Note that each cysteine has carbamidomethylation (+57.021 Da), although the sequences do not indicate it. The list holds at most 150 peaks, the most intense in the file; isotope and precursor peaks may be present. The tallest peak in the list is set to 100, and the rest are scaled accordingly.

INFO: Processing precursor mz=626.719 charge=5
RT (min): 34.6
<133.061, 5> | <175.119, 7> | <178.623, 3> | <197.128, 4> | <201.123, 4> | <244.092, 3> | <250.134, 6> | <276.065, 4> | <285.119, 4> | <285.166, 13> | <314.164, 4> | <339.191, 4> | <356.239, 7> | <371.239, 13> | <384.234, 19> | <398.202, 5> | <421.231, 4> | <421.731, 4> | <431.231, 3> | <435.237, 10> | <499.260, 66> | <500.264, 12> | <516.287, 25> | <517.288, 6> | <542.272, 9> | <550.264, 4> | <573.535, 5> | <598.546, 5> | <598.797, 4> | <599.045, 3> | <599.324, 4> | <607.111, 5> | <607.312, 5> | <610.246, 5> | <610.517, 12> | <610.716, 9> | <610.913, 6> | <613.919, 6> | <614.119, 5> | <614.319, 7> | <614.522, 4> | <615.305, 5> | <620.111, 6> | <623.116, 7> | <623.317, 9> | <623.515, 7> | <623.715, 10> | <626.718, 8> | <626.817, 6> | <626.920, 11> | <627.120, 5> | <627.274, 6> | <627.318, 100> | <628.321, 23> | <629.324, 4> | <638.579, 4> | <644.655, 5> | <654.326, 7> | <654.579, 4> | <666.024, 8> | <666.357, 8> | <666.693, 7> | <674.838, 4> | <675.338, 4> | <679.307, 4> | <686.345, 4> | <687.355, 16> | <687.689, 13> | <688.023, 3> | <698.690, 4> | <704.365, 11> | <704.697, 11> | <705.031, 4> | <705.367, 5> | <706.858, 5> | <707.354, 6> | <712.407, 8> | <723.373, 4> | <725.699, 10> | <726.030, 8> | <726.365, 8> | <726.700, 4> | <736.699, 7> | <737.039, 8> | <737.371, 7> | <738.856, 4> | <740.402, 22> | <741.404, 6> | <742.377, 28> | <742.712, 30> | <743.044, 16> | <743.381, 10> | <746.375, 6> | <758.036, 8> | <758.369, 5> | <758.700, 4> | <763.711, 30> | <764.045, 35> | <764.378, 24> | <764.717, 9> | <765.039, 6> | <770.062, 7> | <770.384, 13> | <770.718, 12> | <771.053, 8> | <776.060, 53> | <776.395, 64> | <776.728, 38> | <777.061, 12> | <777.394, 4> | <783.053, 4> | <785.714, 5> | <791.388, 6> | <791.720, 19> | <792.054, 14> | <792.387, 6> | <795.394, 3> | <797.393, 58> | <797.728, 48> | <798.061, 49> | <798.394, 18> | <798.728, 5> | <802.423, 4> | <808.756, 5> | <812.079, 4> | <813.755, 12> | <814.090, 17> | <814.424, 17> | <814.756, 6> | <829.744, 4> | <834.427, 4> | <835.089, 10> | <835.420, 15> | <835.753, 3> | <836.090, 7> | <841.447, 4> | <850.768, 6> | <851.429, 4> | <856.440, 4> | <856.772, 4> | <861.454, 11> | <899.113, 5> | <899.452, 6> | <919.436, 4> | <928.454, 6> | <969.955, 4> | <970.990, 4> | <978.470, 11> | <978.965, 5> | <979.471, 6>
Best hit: RQVDQLTNDKARVEVERDNLAEDIM[+15.9949]R
Certainty: 0.99
PTMs: oxidation on M25
Matched intensity: 44%
Organism: Homo sapiens
Observed mass: 3128.559 Da
Fragment assignments: y1 175.12, int. DQ 244.09, b4++ 250.13, b2 285.17, b5++ 314.16, a3 356.24, y3-CH4SO 371.24, b3 384.23, b7++ 421.23, b7++ iso1 421.73, y3 435.24, b4 499.26, b4 iso1 500.26, y4 550.26, p-CH4SO^5 613.92, p-CH4SO^5 iso1 614.12, p-CH4SO^5 iso2 614.32, p-CH4SO^5 iso3 614.52, y5-CH4SO 615.31, p-H2O^5 623.12, p-NH3^5 623.32, p-NH3^5 iso1 623.52, p-NH3^5 iso2 623.72, p^5 626.72, p^5 iso1 626.92, p^5 iso2 627.12, y16+++ 644.66, y5 679.31, y6-CH4SO 686.35, y17+++ 687.36, y17+++ iso1 687.69, y17+++ iso2 688.02, y12-CH4SO++ 706.86, y12-CH4SO++ iso1 707.35, a6 712.41, b6-NH3 723.37, y18+++ 725.70, y18+++ iso1 726.03, y18+++ iso2 726.37, y18+++ iso3 726.70, y12++ 738.86, b6 740.40, b6 iso1 741.40, y19+++ 763.71, y19+++ iso1 764.05, y19+++ iso2 764.38, y19+++ iso3 764.72, y20+++ 797.39, y20+++ iso1 797.73, y20+++ iso2 798.06, y20+++ iso3 798.39, y21+++ 835.09, y21+++ iso1 835.42, y21+++ iso2 835.75, y21+++ iso3 836.09, b7 841.45, b23+++ 899.11, b23+++ iso1 899.45

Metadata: The sample analysed here came from Homo sapiens. Sample conditions: clinical group: histologically normal; time: fetal; material: testis; extract: basic reversed-phase peptide fractionation; method: basic reversed-phase fractionation, LTQ Orbitrap Elite; fraction: 27. Cleavage enzyme: trypsin. The fragmentation method was HCD.